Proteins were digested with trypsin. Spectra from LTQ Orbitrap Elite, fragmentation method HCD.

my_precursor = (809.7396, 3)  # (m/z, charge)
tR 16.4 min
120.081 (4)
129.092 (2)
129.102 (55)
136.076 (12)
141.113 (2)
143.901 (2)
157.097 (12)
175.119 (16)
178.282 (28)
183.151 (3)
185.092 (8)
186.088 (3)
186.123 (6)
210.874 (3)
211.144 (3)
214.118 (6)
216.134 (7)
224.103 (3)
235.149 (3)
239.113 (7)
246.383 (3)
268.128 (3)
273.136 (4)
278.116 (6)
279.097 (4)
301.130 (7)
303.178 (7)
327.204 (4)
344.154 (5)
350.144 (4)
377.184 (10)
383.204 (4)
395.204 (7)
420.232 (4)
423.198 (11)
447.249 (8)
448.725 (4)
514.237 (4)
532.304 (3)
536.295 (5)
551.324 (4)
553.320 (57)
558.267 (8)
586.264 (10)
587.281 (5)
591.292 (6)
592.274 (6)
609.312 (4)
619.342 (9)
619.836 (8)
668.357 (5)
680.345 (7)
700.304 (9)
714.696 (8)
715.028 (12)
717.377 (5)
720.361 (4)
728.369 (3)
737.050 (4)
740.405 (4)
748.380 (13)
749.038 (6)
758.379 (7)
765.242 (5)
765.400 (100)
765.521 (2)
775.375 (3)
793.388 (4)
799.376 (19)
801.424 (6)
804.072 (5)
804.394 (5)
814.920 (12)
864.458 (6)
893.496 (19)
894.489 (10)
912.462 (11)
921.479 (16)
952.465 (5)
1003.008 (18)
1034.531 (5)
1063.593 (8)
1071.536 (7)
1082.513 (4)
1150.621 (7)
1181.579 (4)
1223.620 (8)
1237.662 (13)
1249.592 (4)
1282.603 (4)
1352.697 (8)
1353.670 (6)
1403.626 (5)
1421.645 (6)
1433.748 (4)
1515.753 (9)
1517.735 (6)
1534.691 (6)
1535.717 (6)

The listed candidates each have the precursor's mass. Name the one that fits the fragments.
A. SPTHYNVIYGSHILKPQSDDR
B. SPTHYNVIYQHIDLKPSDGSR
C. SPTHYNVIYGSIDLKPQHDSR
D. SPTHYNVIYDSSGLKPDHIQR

D

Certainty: near certain, 99%
Annotation:
136.08  imm(Y)
157.10  a2
175.12  y1
185.09  b2
186.12  NV-CO internal
214.12  NV internal
239.11  TH internal
268.13  b3-H2O
273.14  HY-CO internal
278.12  YN internal
279.10  YD internal
301.13  HY internal
303.18  y2
327.20  NVI internal
350.14  PDH internal
377.18  YNV internal
383.20  y6^2+
395.20  a4
423.20  b4
447.25  y7^2+
532.30  y9^2+
536.30  y4-NH3
553.32  y4
558.27  a5
586.26  b5
591.29  PDHIQ internal
619.34  y11^2+
668.36  y5
700.30  b6
714.70  y18^3+
715.03  y18^3+ isotope
748.38  y6-NH3
758.38  y13^2+
765.40  y6
799.38  b7
804.07  precursor-NH3^3+
814.92  y14^2+
864.46  y15^2+
893.50  y7
912.46  b8
921.48  y16^2+
1003.01  y17^2+
1063.59  y9
1071.54  y18^2+
1150.62  y10
1237.66  y11
1352.70  y12
1403.63  b13-H2O
1421.65  b13
1515.75  y13
1534.69  b14